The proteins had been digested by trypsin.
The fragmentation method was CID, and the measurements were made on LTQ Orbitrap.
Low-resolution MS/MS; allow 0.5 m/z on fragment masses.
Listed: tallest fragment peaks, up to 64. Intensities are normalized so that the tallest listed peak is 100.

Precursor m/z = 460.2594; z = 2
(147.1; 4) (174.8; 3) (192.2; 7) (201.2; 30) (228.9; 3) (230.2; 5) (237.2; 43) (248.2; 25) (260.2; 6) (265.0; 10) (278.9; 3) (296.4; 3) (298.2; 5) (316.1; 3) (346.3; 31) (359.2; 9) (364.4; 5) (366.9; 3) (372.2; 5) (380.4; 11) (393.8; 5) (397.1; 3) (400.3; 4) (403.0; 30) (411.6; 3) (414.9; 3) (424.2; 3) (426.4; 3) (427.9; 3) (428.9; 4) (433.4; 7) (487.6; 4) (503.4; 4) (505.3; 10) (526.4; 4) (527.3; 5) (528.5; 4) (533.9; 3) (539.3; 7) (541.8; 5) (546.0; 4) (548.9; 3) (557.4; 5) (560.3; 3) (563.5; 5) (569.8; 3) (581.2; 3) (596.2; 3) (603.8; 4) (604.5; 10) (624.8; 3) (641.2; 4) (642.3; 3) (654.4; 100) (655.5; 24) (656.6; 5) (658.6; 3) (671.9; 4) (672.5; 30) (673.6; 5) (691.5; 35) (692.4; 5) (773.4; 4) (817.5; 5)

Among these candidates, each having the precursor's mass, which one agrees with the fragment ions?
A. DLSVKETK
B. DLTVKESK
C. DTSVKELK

The answer is A, DLSVKETK. Matched b and y fragment ions: 12 for A, 9 for B and 4 for C.

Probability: 0.99
Fragment assignments: 654.4 [b(6)-H2O] | 691.5 [y(6)] | 346.3 [y(6)²⁺] | 672.5 [b(6)] | 201.2 [a(2)] | 403.0 [y(7)²⁺] | 248.2 [y(2)] | 655.5 [b(6)-H2O M+1] | 505.3 [y(4)] | 604.5 [y(5)] | 359.2 [y(3)-H2O] | 673.6 [b(6) M+1] | 298.2 [b(3)-H2O] | 692.4 [y(6) M+1] | 230.2 [y(2)-H2O] | 526.4 [b(5)-NH3] | 147.1 [y(1)] | 773.4 [b(7)] | 316.1 [b(3)]